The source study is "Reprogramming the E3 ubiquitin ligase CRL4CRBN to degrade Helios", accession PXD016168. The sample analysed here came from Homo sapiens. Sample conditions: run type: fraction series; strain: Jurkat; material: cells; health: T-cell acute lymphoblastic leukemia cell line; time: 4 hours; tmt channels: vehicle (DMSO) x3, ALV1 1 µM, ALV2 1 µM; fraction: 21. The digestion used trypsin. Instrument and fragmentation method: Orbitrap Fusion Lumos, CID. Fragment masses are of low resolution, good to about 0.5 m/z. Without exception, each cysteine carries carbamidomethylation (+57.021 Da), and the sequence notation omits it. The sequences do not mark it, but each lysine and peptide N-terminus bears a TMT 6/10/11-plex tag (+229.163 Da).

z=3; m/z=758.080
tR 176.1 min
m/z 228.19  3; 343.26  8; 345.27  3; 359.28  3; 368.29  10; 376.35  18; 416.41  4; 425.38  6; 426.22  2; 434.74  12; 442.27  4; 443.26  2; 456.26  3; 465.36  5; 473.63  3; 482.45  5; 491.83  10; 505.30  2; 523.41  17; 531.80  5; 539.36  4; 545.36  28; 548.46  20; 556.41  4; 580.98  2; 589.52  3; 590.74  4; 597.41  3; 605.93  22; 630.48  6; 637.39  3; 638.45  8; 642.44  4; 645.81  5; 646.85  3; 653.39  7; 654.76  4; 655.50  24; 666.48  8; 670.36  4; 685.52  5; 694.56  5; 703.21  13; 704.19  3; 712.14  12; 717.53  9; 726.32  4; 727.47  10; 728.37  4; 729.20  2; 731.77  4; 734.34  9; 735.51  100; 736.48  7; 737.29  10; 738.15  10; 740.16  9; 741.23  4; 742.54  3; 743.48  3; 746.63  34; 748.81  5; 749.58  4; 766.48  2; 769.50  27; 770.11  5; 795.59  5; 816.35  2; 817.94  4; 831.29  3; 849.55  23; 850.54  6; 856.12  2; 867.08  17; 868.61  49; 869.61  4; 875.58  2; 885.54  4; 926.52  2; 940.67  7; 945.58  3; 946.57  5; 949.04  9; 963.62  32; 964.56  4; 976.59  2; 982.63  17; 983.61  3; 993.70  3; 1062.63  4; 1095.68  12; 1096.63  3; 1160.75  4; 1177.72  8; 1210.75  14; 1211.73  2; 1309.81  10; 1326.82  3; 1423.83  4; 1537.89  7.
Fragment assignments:
  345.27 b1
  368.29 y4^2+
  376.35 y1
  416.41 b2
  491.83 b7^2+
  523.41 y2
  545.36 b3
  548.46 b8^2+
  589.52 y8^2+
  605.93 b9^2+
  638.45 y3
  642.44 b4
  655.50 b10^2+
  703.21 y10^2+
  717.53 y4-18
  727.47 a5
  735.51 y4
  736.48 y4 isotope
  769.50 b12^2+
  849.55 y5
  868.61 b6
  869.61 b6 isotope
  875.58 b14^2+
  945.58 y6-18
  946.57 y6-17
  949.04 b15^2+
  963.62 y6
  982.63 b7
  983.61 b7 isotope
  1062.63 y7
  1095.68 b8
  1096.63 b8 isotope
  1177.72 y8
  1210.75 b9
  1211.73 b9 isotope
  1309.81 b10
  1423.83 b11
  1537.89 b12
Match: N[+0.9840]AEPLINLDVNNPDFK (almost certain)
Modifications: deamidation on N1; Share of listed intensity explained: 63%; Bond coverage: 14 of 15; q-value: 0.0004; Protein match: RNA transcription, translation and transport factor protein (RTRAF, Q9Y224); Position in protein: 116-131; Observed mass: 2271.218 Da; Order not shown by the fragments: none